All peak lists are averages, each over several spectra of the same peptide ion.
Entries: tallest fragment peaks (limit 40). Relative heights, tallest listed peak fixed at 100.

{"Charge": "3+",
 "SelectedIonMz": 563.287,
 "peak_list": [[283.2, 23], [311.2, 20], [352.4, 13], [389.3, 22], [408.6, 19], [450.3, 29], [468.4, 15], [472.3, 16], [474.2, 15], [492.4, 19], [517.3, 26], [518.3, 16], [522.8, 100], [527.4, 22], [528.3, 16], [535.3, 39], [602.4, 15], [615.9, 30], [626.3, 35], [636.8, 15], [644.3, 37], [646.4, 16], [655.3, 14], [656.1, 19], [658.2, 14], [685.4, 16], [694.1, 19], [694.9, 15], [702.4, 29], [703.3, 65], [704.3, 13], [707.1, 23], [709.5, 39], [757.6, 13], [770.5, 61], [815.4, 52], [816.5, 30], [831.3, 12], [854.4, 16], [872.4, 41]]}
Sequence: ETLNWPMIGEQLTR
Chance of being right: 0.99
Molecular formula: C74H118N20O23S
Explained intensity: 48%
Bonds covered: 10 of 13
Species: Escherichia coli
Order not shown by the fragments: E1-N4
Ions assigned: 352.4 [y6++], 389.3 [y3], 408.6 [y7++], 474.2 [y8++], 517.3 [y4], 522.8 [y9++], 615.9 [y10++], 626.3 [b5-H2O], 644.3 [b5], 646.4 [y5], 685.4 [y6-H2O], 703.3 [y6], 704.3 [y6 isotope], 707.1 [b12++], 757.6 [b13++], 854.4 [b7-H2O], 872.4 [b7]

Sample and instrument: Organism of origin: Escherichia coli. Note that fragmentation was by CID. Fragment tolerance: 0.5 m/z.